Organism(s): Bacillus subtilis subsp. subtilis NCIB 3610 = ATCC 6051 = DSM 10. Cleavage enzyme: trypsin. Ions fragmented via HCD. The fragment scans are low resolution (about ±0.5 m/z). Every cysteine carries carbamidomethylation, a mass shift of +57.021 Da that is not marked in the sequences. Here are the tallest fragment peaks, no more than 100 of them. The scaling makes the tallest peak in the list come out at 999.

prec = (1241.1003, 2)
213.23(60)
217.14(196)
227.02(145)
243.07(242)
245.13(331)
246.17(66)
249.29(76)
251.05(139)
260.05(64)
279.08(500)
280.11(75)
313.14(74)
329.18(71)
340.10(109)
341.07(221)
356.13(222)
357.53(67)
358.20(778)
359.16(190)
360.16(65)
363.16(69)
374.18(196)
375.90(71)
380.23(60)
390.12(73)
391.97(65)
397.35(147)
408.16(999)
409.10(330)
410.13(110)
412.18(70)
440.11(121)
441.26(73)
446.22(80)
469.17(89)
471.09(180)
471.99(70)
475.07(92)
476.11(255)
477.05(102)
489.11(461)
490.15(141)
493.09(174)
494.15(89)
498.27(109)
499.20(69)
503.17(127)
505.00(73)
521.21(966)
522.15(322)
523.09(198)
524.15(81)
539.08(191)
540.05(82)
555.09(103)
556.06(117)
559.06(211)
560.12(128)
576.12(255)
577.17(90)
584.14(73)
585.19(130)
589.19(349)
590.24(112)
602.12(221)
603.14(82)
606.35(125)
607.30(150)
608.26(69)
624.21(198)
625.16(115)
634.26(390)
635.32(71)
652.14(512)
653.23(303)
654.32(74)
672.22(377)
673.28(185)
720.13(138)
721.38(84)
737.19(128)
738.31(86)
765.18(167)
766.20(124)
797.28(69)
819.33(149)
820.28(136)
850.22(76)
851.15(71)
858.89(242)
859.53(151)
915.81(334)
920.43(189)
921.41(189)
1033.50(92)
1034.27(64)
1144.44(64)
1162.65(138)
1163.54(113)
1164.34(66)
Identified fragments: [(260.05, "y2"), (397.35, "y3"), (498.27, "y4"), (585.19, "y5"), (672.22, "y6"), (819.33, "y7"), (920.43, "y8"), (1033.50, "y9"), (1162.65, "y10"), (858.89, "y15^2+"), (915.81, "y16^2+"), (279.08, "b2"), (408.16, "b3"), (521.21, "b4"), (652.14, "b5"), (390.12, "b3-18"), (503.17, "b4-18"), (634.26, "b5-18"), (251.05, "a2"), (624.21, "a5"), (409.10, "b3 13C"), (522.15, "b4 13C"), (635.32, "b5-18 13C"), (673.28, "y6 13C"), (1163.54, "y10 13C")]
Likeliest peptide: YDELMLPENVDELTFSSTHLK
Confidence: confident
Alternatives: n/a
PTMs: none; Monoisotopic mass: 2480.1781 Da; Explained intensity: 40%; Cleavages seen: 14 of 20; Species: Bacillus subtilis; Neutral mass: 2480.186 Da